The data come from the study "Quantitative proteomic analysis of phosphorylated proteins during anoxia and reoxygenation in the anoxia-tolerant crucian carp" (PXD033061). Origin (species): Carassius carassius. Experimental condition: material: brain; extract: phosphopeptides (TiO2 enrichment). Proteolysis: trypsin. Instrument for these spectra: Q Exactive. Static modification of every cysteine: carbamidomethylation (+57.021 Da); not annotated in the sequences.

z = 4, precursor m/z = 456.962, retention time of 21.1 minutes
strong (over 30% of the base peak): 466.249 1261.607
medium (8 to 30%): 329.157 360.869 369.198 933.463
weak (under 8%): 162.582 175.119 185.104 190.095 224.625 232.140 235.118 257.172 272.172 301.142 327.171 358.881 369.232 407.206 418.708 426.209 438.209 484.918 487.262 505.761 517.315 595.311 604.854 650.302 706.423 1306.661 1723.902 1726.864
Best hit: RGDPFGPRPPS(ph)DPHGR (probable)
Calculated monoisotopic mass: 1823.8217 Da
Backbone bonds with an ion: 6 of 15
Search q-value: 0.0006
Order not fixed by the main ion series: R1-D3, F5-D12
Matched peaks:
- 1261.607: b12-H3PO4
- 466.249: y4
- 329.157: b3
- 369.198: y3
- 185.104: y3^2
- 232.140: y2
- 175.119: y1
- 650.302: y6-H3PO4
- 235.118: int PH
- 426.209: b4